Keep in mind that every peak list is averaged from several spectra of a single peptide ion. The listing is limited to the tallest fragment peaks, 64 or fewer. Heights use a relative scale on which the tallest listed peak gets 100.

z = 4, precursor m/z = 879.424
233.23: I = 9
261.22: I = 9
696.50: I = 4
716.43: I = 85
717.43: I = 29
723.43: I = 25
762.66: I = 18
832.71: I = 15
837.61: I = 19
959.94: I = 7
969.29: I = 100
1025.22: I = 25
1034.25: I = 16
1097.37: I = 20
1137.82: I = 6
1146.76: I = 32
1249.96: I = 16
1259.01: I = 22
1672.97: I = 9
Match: DVFVDFIYEPPQQGSEDVVHLLRDPDEEAR (0.60) / other (0.40)
Explained peaks:
233.23: I = 9 [unassigned]
261.22: I = 9 [unassigned]
696.50: I = 4 [unassigned]
716.43: I = 85 [y6]
717.43: I = 29 [y6 M+1]
723.43: I = 25 [b6]
762.66: I = 18 [unassigned]
832.71: I = 15 [y14++]
837.61: I = 19 [unassigned]
959.94: I = 7 [y17-H2O++]
969.29: I = 100 [y17++]
1025.22: I = 25 [unassigned]
1034.25: I = 16 [unassigned]
1097.37: I = 20 [y19++]
1137.82: I = 6 [unassigned]
1146.76: I = 32 [unassigned]
1249.96: I = 16 [y22-H2O++ or y22-NH3++]
1259.01: I = 22 [y22++]
1672.97: I = 9 [unassigned]

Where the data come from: The sample is from Zea mays. The method of fragmentation was HCD. Fragments were measured at unit resolution, so match them within 0.5 m/z.